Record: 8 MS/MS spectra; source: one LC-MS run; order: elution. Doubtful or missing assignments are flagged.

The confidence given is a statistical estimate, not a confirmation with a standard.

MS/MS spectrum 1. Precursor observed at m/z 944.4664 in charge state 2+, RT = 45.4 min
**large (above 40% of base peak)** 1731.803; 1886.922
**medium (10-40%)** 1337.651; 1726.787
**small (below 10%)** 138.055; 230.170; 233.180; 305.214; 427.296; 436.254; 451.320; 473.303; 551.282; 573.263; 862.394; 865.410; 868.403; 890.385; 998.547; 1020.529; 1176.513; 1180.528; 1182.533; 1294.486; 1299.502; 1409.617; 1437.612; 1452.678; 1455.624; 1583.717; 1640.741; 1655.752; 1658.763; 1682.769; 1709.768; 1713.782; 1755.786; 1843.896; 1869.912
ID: [TMTpro]-MDSTEPAYSEK[TMTpro] and a sodium ion in place of a proton (+21.982 Da), position not fixed by the fragments
Reliability: tentative, 40%
Runners-up: none
Ions assigned: y9 (1337.65), y6 (1020.53), b2 (551.28), y10 (1452.68), b5 (868.40), b10 (1437.61), tag ion (305.21), y1 (451.32), b1 (436.25), a10 (1409.62)

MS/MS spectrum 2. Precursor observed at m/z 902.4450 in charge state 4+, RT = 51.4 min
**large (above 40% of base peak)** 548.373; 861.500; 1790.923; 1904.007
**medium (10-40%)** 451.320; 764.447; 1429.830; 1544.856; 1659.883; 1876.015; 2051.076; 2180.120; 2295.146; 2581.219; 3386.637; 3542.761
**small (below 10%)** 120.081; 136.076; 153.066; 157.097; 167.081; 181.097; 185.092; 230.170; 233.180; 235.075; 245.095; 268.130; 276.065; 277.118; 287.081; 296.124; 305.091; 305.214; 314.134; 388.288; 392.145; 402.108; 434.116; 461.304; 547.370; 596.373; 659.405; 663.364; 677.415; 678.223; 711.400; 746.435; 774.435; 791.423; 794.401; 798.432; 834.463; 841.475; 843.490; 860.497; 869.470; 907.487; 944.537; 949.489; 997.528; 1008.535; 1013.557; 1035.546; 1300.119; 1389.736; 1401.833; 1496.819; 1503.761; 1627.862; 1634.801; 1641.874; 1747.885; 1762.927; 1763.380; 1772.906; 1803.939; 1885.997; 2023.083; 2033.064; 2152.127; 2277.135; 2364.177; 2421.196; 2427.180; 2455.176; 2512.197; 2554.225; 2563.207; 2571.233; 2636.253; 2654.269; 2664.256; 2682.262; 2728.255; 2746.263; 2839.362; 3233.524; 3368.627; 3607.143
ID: YK[TMTpro]DSAQK[TMTpro]DDMIFEDC[Carbamidomethyl]GSM[Oxidation]PSEPK[TMTpro]
Reliability: confident, 98%
Runners-up: none
Mods: a TMTpro tag on K2, a TMTpro tag on K7, carbamidomethylation on C15, oxidation on M18 and a TMTpro tag on K23
Mass error: -0.0 ppm
Share of listed intensity explained: 85%
Bond coverage: 21 of 22
From protein: Sodium/potassium-transporting ATPase subunit beta-1 (Atp1b1, P07340)
Order not fixed by the main ion series: Y1-K2
Ions assigned: y2 (548.37), y5 (861.50), b11 (1904.01), b10 (1790.92), b9 (1659.88), b14 (2295.15), b12 (2051.08), b13 (2180.12), b8 (1544.86), y4 (764.45), b17-H2O (2581.22), y1 (451.32), a11 (1876.02), b7 (1429.83), b3 (711.40), y3-H2O (659.41), y3 (677.42), int. PSE-H2O (296.12), int. PSE (314.13), b16 (2512.20), a10 (1762.93), b11-H2O (1886.00), y5-H2O (843.49), int. PS-H2O (167.08), tag ion (305.21), b5 (869.47), b15 (2455.18), b17 2+ (1300.12), b2 (596.37), a15 (2427.18), int. PS (185.09), y6 (1008.54), b6 (997.53), b14-H2O (2277.14), a12 (2023.08), immonium F (120.08), b18-CH4SO (2682.26), b18 (2746.26), y4-H2O (746.44), int. PS-CO (157.10), immonium Y (136.08), int. C[Carbamidomethyl]GS-H2O (287.08), b4 (798.43), b18-H2O (2728.26), a13 (2152.13), int. FED (392.15), b10-H2O (1772.91), int. K[TMTpro]DD (663.36), int. DC[Carbamidomethyl] (276.07), int. M[Oxidation]P (245.10), int. FE (277.12), int. K[TMTpro]DDM (794.40), y6-CH4SO (944.54), int. QK[TMTpro]DD (791.42), b9-H2O (1641.87), int. C[Carbamidomethyl]GS (305.09), a5 (841.48), a7 (1401.83), b12-H2O (2033.06), int. SM[Oxidation] (235.08)

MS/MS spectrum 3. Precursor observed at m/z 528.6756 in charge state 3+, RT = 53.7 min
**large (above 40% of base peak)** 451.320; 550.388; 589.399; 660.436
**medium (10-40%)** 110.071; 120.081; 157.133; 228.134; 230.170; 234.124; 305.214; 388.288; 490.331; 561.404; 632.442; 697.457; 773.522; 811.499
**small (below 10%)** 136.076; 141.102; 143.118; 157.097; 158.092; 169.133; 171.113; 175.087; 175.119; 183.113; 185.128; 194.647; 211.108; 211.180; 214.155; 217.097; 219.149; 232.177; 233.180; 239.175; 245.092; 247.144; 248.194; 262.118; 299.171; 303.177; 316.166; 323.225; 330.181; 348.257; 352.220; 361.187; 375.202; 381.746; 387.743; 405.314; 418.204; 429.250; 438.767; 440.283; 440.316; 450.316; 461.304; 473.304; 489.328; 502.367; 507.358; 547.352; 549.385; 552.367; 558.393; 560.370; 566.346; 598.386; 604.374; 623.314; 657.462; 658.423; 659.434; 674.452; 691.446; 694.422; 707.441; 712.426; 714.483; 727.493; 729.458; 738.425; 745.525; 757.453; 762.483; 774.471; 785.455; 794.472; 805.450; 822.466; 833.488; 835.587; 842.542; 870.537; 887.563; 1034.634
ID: K[TMTpro]GVAINFVK[TMTpro]
Reliability: leaning, 80%
Runners-up: [TMTpro]-KGVAINFVK[TMTpro] (doubtful, 15%)
From protein: Eukaryotic initiation factor 4A-III (Eif4a3, Q3B8Q2)
Ions assigned, assuming the first: y1 (451.32), b4 (660.44), y2 (550.39), b3 (589.40), b2 (490.33), y3 (697.46), immonium F (120.08), y4 (811.50), tag ion (305.21), a3 (561.40), int. NF-CO (234.12), a4 (632.44), int. AI-CO (157.13), int. IN (228.13), b5 (773.52), b7 (1034.63), int. VA-CO (143.12), a5 (745.53), b6 (887.56), int. NF (262.12), y4-NH3 (794.47), int. FV-CO (219.15), int. AI (185.13), a1 (405.31), int. AIN (299.17), int. GV (157.10), int. INF (375.20), int. NFV (361.19), b6-NH3 (870.54), b2-NH3 (473.30), int. VA (171.11), int. FV (247.14)

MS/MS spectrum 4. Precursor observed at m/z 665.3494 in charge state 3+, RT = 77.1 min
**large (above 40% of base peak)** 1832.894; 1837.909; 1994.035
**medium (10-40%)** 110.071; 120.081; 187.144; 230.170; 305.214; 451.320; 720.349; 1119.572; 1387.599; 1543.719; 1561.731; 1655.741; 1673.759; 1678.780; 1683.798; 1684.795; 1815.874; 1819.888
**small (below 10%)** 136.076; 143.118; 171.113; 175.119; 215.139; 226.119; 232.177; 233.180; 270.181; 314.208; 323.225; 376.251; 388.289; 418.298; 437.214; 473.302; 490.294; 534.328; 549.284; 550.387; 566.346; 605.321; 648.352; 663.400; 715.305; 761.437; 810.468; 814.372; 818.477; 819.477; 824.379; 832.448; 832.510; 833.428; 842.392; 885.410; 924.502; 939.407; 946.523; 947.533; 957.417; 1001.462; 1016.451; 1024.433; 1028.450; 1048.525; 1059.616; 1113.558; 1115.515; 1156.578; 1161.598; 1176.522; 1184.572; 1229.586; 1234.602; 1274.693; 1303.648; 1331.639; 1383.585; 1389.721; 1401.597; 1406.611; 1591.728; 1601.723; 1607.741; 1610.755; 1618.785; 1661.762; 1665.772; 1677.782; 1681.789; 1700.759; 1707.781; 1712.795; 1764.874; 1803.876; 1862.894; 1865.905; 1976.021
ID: [TMTpro]-ANDDLLSEFPDK[TMTpro] with a sodium ion in place of a proton (+21.982 Da); the site is not settled
Reliability: fairly confident, 90%
Runners-up: none
From protein: Disks large homolog 4 (Dlg4, P31016)
Ions assigned: parent (1994.04), y1 (451.32), immonium F (120.08), b4 (720.35), b11 (1543.72), tag ion (305.21), y8 (1274.69), b8 (1184.57), y3 (663.40), b3 (605.32), y9 (1389.72), a9 (1303.65), a8 (1156.58), y6 (1048.53), b5 (833.43), b1 (376.25), y4 (810.47), b9 (1331.64), y7 (1161.60), y2 (566.35), y11 (1618.79), b2 (490.29), b6 (946.52)

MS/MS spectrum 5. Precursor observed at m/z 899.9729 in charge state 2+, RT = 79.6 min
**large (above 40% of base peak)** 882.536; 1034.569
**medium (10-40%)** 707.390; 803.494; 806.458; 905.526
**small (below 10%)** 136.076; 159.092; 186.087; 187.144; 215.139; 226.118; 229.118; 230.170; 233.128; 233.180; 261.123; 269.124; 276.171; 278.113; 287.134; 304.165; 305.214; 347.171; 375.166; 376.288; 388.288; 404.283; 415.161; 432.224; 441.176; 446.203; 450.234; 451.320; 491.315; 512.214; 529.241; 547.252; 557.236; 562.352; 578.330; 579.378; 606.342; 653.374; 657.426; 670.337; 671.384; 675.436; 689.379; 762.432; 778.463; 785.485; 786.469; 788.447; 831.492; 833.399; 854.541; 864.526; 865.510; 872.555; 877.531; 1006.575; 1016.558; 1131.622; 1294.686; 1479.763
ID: [TMTpro]-VSDTVVEPYNATLS
Reliability: confident, 99%
Runners-up: none
Mods: a TMTpro tag on the N-terminus
Mass error: -0.5 ppm
Share of listed intensity explained: 47%
Bond coverage: 10 of 13
Order not fixed by the main ion series: N10-A11, T12-S14
Ions assigned: b7 (1034.57), b5 (806.46), b6 (905.53), b4 (707.39), int. PYN (375.17), b3 (606.34), tag ion (305.21), b5-H2O (788.45), b1 (404.28), int. PYNA (446.20), immonium Y (136.08), a5 (778.46), int. NAT-H2O (269.12), b11 (1479.76), a7 (1006.58), b4-H2O (689.38), b9 (1294.69), b7-H2O (1016.56), a6 (877.53), int. PYNAT (547.25), b8 (1131.62), b2 (491.32), int. NAT (287.13), a1 (376.29)

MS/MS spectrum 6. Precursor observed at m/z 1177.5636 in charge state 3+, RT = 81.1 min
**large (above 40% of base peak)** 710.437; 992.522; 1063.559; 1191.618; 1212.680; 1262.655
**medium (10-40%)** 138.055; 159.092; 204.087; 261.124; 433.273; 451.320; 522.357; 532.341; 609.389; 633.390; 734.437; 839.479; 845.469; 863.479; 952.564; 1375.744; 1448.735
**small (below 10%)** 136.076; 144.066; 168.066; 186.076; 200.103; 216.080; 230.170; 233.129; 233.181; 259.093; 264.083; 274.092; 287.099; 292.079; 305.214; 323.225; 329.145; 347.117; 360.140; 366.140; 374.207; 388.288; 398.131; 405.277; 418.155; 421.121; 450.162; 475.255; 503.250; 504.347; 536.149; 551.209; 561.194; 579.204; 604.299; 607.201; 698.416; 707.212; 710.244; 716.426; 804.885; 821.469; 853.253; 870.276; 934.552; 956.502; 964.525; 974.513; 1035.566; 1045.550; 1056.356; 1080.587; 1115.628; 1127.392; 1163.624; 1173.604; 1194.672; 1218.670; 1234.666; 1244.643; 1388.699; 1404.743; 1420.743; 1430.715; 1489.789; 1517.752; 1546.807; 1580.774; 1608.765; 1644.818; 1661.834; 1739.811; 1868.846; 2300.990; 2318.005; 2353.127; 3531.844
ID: [TMTpro]-QVTTEEAQAWC[Carbamidomethyl]MEN[Deamidated]GNYPYLETSAK[TMTpro] selected as M+1
Reliability: fairly confident, 90%
Runners-up: none
Mods: a TMTpro tag on the N-terminus, carbamidomethylation on C11, deamidation on N14 and a TMTpro tag on K25
Share of listed intensity explained: 87%
Bond coverage: 24 of 24
From protein: small monomeric GTPase (Rab9b, D3ZP15)
Order not fixed by the main ion series: none
Ions assigned: y8 (1212.68), b9 (1262.66), b8 (1191.62), b6 (992.52), b7 (1063.56), y4 (710.44), y5 (839.48), y1 (451.32), b5 (863.48), y3 (609.39), y6 (952.56), b10 (1448.74), y2 (522.36), y9 (1375.74), b3 (633.39), b2 (532.34), immonium W (159.09), b1 (433.27), b4 (734.44), int. YP (261.12), b5-H2O (845.47), int. YP-CO (233.13), y8-H2O (1194.67), y7 (1115.63), b11 (1608.77), int. PYLE (503.25), a8 (1163.62), a10 (1420.74), b4-H2O (716.43), int. C[Carbamidomethyl]ME (421.12), y5-H2O (821.47), immonium Y (136.08), int. PYL (374.21), int. N[Deamidated]GNY (450.16), y11 (1546.81), y12 (1661.83), b9-H2O (1244.64), tag ion (305.21), int. WC[Carbamidomethyl] (347.12), int. N[Deamidated]GN (287.10), y10 (1489.79), b13 (1868.85), int. C[Carbamidomethyl]M (292.08), a6 (964.53), int. AQ (200.10), b8-H2O (1173.60), b7-H2O (1045.55), a9 (1234.67), b6-H2O (974.51), int. AWC[Carbamidomethyl] (418.16), b10-H2O (1430.72), a7 (1035.57), a11 (1580.77), int. TEE (360.14), b12 (1739.81), a2 (504.35), int. PYLET (604.30), b17 (2318.01), int. EAQ (329.15), int. C[Carbamidomethyl]MEN[Deamidated] (536.15), int. EE (259.09), y6-H2O (934.55), int. WC[Carbamidomethyl]ME (607.20), b17-NH3 (2300.99), a1 (405.28), y12-NH3 (1644.82), int. C[Carbamidomethyl]M-CO (264.08)

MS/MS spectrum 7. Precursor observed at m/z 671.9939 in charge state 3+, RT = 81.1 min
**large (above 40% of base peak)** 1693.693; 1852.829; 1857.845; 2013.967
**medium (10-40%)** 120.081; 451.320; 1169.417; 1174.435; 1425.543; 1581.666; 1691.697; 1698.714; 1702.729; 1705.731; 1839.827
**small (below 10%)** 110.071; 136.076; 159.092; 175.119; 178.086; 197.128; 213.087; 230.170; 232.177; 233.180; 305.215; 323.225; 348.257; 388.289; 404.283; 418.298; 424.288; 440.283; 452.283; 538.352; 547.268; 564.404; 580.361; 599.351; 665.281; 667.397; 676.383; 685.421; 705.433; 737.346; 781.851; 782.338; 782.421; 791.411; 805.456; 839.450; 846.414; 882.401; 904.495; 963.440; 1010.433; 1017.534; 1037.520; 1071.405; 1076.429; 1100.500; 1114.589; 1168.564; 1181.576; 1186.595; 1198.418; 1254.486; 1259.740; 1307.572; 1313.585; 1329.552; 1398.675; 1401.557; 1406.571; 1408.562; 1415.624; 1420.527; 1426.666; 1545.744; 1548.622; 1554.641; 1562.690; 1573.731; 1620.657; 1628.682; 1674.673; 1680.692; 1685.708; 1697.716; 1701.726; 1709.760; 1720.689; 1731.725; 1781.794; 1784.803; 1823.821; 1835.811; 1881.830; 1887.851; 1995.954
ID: [TMTpro]-FFSC[Carbamidomethyl]MQSDFSK[TMTpro] with a sodium ion in place of a proton (+21.982 Da) (unlocalised)
Reliability: tentative, 40%
Runners-up: none
Ions assigned: parent (2013.97), immonium F (120.08), y1 (451.32), tag ion (305.22), y3 (685.42), b1 (452.28), y9 (1415.62), y2 (538.35), a1 (424.29), y10 (1562.69), b2 (599.35), b8 (1329.55), y10 2+ (781.85), y7 (1168.56), b4 (846.41), y6 (1037.52)

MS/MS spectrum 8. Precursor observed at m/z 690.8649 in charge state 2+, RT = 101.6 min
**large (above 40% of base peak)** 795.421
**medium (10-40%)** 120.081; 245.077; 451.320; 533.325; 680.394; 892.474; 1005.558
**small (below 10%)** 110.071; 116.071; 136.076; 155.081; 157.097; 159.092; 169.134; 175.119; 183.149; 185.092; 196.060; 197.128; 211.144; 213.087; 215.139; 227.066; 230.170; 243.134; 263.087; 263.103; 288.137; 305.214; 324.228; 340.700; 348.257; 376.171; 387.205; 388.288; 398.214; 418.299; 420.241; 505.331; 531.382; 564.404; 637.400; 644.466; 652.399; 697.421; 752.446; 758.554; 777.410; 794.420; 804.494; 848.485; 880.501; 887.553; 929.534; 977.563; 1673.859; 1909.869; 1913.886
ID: [TMTpro]-DLFDPIIED
Reliability: confident, 99%
Runners-up: none
Mods: a TMTpro tag on the N-terminus
Mass error: +0.5 ppm
Share of listed intensity explained: 76%
Bond coverage: 7 of 8
From protein: Creatine kinase B-type (Ckb, P07335)
Order not fixed by the main ion series: E8-D9
Ions assigned: b4 (795.42), b5 (892.47), b6 (1005.56), y2-H2O (245.08), b3 (680.39), b2 (533.33), immonium F (120.08), b1 (420.24), int. IE (243.13), int. PI-CO (183.15), a6 (977.56), int. IE-CO (215.14), int. PI (211.14), int. DP-CO (185.09), b4-H2O (777.41), tag ion (305.21), y2 (263.09), int. FD (263.10), a3 (652.40), y3 (376.17), a2 (505.33), int. PII (324.23), int. DP (213.09)

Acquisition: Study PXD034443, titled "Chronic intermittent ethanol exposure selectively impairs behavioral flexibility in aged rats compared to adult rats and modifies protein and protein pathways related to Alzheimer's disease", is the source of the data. The sample comes from Rattus norvegicus. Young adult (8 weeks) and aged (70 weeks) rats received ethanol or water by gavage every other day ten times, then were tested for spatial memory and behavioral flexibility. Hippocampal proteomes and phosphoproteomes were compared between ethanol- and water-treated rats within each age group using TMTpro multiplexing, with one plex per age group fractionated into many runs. Sample conditions: material: hippocampus; time: young adult (8 weeks old at start); tmt mix: ethanol gavage and water gavage rats; fraction: 16. Enzymatic digestion was performed using trypsin. The peptides were measured on Q Exactive HF.